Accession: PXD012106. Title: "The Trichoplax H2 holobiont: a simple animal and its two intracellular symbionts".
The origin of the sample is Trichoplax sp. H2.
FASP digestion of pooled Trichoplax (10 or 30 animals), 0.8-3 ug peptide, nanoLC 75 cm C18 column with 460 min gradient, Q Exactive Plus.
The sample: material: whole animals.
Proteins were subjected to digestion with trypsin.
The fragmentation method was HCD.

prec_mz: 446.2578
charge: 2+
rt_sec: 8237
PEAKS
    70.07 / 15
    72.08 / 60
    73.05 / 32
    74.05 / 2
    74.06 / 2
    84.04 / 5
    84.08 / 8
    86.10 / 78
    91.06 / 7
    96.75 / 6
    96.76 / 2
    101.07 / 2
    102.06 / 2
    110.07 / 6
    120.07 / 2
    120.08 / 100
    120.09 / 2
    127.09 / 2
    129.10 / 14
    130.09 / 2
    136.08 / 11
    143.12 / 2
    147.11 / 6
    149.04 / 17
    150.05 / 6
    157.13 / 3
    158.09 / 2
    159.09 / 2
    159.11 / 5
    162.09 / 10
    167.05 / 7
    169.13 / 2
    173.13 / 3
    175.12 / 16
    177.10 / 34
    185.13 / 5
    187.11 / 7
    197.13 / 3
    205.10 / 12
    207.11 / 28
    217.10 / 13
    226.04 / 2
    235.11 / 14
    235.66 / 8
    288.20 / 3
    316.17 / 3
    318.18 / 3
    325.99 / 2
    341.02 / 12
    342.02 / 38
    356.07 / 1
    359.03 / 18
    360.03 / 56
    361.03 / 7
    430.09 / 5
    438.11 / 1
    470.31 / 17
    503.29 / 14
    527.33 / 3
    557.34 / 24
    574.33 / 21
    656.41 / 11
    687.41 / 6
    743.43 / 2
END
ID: GFLASQLR
Match probability: 0.70
Not ruled out: FSVSPVVR picked at isotope +1 (confidence 0.10); anything else (confidence 0.20)
More than one peptide fits the precursor and some of the fragments.
Measured neutral mass: 890.501 Da
Fragment ions (best match): imm(F) (120.08) | imm(L/I) (86.10) | a2+ (177.10) | y5+ (574.33) | y1+ (175.12) | y4+ (503.29) | b2+ (205.10) | y6+ (687.41) | imm(Q-NH3) (84.04) | y2+ (288.20) | b3+ (318.18) | imm(Q) (101.07) | y1-NH3+ (158.09)